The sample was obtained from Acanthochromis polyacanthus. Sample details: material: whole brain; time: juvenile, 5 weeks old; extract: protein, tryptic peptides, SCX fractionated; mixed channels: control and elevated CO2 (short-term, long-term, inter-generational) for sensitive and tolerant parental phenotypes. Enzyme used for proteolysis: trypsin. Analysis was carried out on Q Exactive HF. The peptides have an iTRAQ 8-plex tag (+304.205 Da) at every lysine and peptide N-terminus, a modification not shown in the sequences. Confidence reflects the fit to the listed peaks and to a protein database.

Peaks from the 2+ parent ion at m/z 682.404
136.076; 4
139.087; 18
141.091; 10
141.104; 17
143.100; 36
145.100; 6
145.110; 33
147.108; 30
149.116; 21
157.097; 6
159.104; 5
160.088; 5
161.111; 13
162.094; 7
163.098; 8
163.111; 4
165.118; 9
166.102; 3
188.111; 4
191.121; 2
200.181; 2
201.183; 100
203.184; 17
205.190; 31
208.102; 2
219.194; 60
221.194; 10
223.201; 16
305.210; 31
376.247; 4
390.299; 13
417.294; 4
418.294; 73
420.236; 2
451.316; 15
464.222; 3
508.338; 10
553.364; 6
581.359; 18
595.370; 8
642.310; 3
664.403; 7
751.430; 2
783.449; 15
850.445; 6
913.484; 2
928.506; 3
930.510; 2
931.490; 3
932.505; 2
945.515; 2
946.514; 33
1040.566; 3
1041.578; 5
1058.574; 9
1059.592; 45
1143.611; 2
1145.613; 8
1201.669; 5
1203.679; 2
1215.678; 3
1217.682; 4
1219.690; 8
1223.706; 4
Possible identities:
1. IYTSSGK (firm, 99%)
Calculated monoisotopic mass: 1362.7968 Da | Explained intensity: 27% | Bond coverage: 5 of 6 | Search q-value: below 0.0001 | Neutral mass: 1362.793 Da | Residues whose order the peaks leave open: T3-S4
Fragment assignments:
* 136.076 = immonium Y
* 305.210 = intact tag
* 390.299 = a1
* 418.294 = b1
* 451.316 = y1
* 508.338 = y2
* 553.364 = a2
* 581.359 = b2
* 595.370 = y3
* 751.430 = b4-18
* 783.449 = y5
* 913.484 = b6
* 928.506 = y6-18
* 946.514 = y6